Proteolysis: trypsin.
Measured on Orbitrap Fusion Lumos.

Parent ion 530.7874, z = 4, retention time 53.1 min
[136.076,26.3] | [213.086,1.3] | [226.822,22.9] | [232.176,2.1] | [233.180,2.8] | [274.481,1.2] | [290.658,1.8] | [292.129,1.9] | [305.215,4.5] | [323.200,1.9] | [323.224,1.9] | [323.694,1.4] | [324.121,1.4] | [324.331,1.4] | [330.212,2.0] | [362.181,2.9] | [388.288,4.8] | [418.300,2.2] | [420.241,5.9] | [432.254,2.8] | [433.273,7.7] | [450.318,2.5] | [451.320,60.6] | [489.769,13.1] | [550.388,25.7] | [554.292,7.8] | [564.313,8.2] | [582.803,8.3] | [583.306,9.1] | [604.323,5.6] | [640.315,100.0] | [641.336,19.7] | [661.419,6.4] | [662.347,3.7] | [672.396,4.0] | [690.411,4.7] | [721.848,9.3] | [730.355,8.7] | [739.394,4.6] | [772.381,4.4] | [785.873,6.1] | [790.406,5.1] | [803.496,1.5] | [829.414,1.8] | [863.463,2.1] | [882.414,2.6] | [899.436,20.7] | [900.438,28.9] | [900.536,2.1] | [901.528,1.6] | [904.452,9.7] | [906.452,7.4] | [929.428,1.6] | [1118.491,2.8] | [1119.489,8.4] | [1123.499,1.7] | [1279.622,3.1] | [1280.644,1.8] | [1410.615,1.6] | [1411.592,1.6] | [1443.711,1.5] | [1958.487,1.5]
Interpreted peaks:
m/z 640.32: b9^2+
m/z 451.32: y1
m/z 136.08: Y immonium
m/z 550.39: y2
m/z 489.77: b6^2+
m/z 721.85: b10^2+
m/z 583.31: b8^2+ M+1
m/z 582.80: b8^2+
m/z 554.29: b7^2+
m/z 661.42: y3-17
m/z 785.87: b11^2+
m/z 305.22: intact tag
m/z 1279.62: b9
m/z 432.25: b5^2+
m/z 292.13: int(YQ)
First choice: (tmtpro)-FRPGTDEGDYQVK(tmtpro)
Match confidence: 99%
Mods: a TMTpro tag on the N-terminus and a TMTpro tag on K13; Molecular formula: C82[13C]14H148N20[15N]4O29; Theoretical neutral mass: 2119.1195 Da; Precursor mass error: +0.5 ppm; Cleavages seen: 8 of 12; Order not fixed by the main ion series: F1-T5
Probable co-eluting peptide: (tmtpro)-INGTLQETTVGR/3 at m/z 531.64, with y6 662.35, b4 690.41, y7 790.41, b5 803.50